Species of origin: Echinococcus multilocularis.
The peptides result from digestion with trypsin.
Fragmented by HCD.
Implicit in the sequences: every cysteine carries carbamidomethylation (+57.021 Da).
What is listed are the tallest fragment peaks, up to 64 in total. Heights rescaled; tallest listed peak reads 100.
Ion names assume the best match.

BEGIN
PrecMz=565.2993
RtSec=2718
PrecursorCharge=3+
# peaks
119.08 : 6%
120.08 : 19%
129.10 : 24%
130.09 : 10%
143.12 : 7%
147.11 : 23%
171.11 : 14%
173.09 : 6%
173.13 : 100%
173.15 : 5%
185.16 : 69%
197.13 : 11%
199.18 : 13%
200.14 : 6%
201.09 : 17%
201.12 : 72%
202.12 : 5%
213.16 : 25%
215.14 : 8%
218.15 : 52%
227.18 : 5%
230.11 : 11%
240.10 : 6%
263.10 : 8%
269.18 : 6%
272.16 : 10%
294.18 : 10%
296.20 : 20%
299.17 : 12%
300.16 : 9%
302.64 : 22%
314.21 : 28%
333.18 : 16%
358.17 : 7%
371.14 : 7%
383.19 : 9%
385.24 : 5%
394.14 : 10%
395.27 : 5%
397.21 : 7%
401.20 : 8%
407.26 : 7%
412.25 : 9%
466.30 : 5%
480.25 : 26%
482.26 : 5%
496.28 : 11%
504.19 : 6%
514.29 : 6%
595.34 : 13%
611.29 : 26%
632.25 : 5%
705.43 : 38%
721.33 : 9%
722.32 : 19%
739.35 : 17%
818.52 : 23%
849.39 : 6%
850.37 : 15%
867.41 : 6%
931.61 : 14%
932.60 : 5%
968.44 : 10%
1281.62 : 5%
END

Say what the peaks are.
120.08 is imm F, 129.10 is y1-18, 130.09 is y1-17, 143.12 is int VA-28, 147.11 is y1, 171.11 is int VA, 173.09 is int AE-28, 185.16 is a2, 197.13 is int LT-18, 200.14 is y2-18, 201.09 is int AE, 201.12 is y2-17, 213.16 is b2, 215.14 is int LT, 218.15 is y2, 230.11 is int TQ, 263.10 is int FD, 272.16 is int TVA, 296.20 is b3-18, 300.16 is int VAE, 314.21 is b3, 333.18 is y3, 358.17 is int TQQ, 385.24 is int LTVA, 394.14 is int MFD, 395.27 is b4-18, 401.20 is int TVAE, 466.30 is b5-18, 480.25 is y4, 595.34 is b6-18, 611.29 is y5, 721.33 is y6-18, 722.32 is y6-17, 739.35 is y6, 849.39 is y7-18, 850.37 is y7-17, 867.41 is y7, 968.44 is y8, 1281.62 is y11

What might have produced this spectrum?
{"VLTVAELTQQMFDAK": "confident"}